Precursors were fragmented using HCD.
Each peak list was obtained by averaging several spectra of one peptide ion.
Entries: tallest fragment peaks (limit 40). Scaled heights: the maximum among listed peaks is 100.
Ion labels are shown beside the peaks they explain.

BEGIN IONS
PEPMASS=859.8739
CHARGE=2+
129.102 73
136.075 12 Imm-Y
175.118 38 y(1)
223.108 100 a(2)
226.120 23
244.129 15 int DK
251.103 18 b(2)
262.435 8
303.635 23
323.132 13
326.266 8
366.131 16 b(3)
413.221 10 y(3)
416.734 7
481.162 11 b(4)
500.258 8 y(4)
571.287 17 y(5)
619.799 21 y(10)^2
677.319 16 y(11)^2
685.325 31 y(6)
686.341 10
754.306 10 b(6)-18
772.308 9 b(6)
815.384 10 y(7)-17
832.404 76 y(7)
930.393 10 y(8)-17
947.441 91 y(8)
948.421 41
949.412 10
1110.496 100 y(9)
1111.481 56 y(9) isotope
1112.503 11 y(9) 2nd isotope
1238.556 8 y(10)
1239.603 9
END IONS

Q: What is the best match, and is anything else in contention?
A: SYDDKYDFNASTHR
Posterior probability: 0.99
Lower-ranked matches: n/a